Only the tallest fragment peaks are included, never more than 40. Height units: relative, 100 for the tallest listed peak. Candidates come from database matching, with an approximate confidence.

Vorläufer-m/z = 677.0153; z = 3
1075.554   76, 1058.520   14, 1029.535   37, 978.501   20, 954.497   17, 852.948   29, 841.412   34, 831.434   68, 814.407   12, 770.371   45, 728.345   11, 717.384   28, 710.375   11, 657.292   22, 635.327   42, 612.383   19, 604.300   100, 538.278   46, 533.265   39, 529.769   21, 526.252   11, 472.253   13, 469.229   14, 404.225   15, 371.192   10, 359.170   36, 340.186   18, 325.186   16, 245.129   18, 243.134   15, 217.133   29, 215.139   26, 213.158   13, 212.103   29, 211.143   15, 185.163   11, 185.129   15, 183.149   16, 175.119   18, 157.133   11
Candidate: IAPLEEGMLPFNLAETQR [high, 99%]
Calculated mass: 2028.0350 Da
Precursor error: -5.4 ppm
Bonds covered: 11 of 17
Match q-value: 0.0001
Precursor neutral mass: 2028.024 Da
Order not shown by the fragments: I1-A2, P3-G7, T16-Q17
Interpreted peaks: 157.13: a2, 175.12: y1, 183.15: int PL-CO, 185.13: b2, 211.14: int PL, 215.14: int LE-CO, 217.13: int PF-CO, 243.13: int LE, 245.13: int PF, 340.19: int PLE, 359.17: int PFN, 404.23: y3, 469.23: int PLEE, 472.25: int LPFN, 526.25: int PLEEG, 529.77: y9-NH3(2+), 533.27: y4, 538.28: y9(2+), 604.30: y5, 657.29: int PLEEGM, 710.38: b7, 717.38: y6, 814.41: y7-NH3, 831.43: y7, 841.41: b8, 954.50: b9, 978.50: y8, 1058.52: y9-NH3, 1075.55: y9

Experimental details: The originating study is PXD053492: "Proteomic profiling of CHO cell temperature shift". Sampled organism(s): Cricetulus griseus. Sample conditions: strain: CHO-K1 (monoclonal antibody producing); material: cells; medium: SFM-II; treatment: temperature shift to 31 °C. The proteins were cleaved with trypsin. Instrument and fragmentation method: Orbitrap Eclipse, HCD.